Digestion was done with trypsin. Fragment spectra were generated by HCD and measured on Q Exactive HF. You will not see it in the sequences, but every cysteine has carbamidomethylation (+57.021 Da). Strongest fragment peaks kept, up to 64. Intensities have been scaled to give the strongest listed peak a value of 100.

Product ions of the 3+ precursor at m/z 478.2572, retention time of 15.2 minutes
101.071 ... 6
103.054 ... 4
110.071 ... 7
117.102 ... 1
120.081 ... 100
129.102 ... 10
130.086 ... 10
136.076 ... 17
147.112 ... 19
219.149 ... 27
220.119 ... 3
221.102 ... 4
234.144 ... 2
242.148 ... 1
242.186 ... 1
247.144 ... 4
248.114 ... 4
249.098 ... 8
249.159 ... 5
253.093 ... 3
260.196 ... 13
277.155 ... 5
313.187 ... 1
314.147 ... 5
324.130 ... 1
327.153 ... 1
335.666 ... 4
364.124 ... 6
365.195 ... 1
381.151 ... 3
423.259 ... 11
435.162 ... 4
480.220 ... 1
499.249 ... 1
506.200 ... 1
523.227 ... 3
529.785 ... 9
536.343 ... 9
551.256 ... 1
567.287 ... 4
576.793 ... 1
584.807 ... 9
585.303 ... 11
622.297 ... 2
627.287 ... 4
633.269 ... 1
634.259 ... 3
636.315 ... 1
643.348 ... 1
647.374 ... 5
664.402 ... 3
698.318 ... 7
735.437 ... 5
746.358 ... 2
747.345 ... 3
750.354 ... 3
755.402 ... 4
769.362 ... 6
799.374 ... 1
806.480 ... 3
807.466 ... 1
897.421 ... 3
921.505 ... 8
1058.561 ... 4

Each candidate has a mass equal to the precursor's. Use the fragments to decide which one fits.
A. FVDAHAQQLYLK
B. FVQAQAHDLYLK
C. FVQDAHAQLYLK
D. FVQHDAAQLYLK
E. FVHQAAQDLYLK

Final answer: D, FVQHDAAQLYLK. Ion matches (b and y): 9 for A, 9 for B, 13 for C, 17 for D and 8 for E.

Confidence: 99%
Fragment annotation: 101.071 imm(Q); 110.071 imm(H); 120.081 imm(F); 129.102 y1-H2O; 130.086 y1-NH3; 136.076 imm(Y); 147.112 y1; 219.149 a2; 242.148 int(QL); 242.186 y2-H2O; 247.144 b2; 249.159 int(LY-CO); 253.093 int(HD); 260.196 y2; 277.155 int(LY); 313.187 int(AQL); 314.147 b5++; 324.130 int(HDA); 365.195 int(VQH); 381.151 int(QHD); 423.259 y3; 480.220 int(VQHD); 529.785 y9++; 536.343 y4; 584.807 y10-H2O++; 585.303 y10-NH3++; 627.287 b5; 643.348 y11++; 647.374 y5-NH3; 664.402 y5; 698.318 b6; 735.437 y6; 769.362 b7; 806.480 y7; 897.421 b8; 921.505 y8; 1058.561 y9